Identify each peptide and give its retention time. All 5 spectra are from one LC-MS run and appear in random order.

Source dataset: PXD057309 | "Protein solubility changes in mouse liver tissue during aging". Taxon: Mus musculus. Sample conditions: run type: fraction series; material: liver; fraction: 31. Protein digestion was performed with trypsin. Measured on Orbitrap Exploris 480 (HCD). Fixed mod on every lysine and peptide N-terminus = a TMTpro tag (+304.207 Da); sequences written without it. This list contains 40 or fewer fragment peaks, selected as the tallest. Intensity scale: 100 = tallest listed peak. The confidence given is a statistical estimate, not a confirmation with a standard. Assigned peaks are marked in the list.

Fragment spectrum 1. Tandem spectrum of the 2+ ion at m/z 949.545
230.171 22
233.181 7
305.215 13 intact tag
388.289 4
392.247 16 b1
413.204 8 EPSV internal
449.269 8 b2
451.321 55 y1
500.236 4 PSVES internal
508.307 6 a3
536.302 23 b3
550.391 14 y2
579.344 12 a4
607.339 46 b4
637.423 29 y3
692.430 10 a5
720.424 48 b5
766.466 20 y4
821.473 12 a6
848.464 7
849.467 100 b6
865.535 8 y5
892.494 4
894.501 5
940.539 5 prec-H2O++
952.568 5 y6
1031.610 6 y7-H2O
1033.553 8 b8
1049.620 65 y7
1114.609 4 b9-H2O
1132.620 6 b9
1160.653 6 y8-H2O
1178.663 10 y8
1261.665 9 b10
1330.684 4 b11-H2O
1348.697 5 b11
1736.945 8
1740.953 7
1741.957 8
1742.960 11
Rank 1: SGSALEPSVESVK - very high
RT (min): 47.6

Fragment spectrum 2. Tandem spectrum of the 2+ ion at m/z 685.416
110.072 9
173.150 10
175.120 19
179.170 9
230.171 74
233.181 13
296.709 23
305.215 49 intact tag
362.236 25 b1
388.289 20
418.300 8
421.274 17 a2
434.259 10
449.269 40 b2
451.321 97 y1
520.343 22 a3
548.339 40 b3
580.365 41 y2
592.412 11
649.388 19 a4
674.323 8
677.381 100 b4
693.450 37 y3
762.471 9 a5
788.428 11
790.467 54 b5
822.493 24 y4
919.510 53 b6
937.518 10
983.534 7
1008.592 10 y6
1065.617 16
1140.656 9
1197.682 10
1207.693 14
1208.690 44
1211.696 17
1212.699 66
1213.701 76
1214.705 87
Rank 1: GSVELEK - very high
RT (min): 36.3

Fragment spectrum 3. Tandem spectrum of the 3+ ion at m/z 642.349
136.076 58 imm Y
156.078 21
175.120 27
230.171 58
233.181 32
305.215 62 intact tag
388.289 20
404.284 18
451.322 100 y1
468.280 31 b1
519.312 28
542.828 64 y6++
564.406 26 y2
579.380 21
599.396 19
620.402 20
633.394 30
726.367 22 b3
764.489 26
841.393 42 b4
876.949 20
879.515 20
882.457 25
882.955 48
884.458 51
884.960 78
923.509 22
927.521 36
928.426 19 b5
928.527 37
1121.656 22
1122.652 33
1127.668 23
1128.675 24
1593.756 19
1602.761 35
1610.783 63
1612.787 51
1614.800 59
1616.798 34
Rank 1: YEEDSYNRLK - very high
RT (min): 34.5

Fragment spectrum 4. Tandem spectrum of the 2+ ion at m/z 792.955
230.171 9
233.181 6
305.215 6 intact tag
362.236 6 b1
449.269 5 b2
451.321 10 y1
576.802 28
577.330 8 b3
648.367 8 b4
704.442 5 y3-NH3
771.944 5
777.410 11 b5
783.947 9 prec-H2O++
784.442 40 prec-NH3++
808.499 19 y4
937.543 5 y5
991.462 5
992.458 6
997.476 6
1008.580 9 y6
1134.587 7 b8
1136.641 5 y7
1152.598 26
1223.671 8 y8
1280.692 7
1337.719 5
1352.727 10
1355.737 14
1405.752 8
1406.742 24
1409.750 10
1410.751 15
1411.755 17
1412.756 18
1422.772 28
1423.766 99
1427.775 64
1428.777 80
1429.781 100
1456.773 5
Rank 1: GSQAESNRK - very high
RT (min): 9.5

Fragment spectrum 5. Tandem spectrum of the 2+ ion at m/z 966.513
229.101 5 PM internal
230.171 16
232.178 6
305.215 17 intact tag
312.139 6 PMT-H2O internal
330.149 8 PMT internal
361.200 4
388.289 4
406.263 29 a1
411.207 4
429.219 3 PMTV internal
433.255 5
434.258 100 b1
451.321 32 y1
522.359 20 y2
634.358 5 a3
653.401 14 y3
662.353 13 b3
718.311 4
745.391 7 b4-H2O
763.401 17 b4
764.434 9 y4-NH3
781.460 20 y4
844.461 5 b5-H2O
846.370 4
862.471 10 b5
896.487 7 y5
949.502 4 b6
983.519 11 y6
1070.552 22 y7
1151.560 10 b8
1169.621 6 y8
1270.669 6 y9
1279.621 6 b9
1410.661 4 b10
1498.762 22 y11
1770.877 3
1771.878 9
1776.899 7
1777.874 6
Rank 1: EPMTVSSDQMAK - very high
RT (min): 76.1